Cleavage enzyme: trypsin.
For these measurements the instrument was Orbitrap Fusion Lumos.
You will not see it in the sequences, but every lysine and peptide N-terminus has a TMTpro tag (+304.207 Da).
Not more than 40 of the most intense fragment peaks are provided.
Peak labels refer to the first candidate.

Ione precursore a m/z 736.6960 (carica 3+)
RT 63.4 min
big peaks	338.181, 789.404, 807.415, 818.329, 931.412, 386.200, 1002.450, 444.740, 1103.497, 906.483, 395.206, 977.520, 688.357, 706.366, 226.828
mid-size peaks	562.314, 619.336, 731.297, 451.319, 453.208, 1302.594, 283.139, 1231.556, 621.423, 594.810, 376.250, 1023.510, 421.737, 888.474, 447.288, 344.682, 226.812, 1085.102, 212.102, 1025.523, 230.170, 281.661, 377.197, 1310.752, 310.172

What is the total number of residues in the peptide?
A total of 18 residues.

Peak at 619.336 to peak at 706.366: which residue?
The gap amounts to 87.030; the matching residue is serine (S) at residue mass 87.032.

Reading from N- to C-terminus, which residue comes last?
Arginine, symbol R.

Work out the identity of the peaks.
338.181 [y2 +YR], 453.208 [y3 +D], 731.297 [y5 +YD], 818.329 [y6 +S], 931.412 [y7 +L], 1002.450 [y8 +A], 1103.497 [y9 +T], 1231.556 [y10 +Q], 1302.594 [y11 +A], 376.250 [b1 +A], 447.288 [b2 +A], 562.314 [b3 +D], 619.336 [b4 +G], 706.366 [b5 +S], 807.415 [b6 +T], 906.483 [b7 +V], 977.520 [b8 +A], 688.357 [b5-H2O], 789.404 [b6-H2O], 888.474 [b7-H2O]

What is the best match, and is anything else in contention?
AADGSTVAQTALSYDDYR (prob. 0.99)

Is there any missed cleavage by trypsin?
There are none.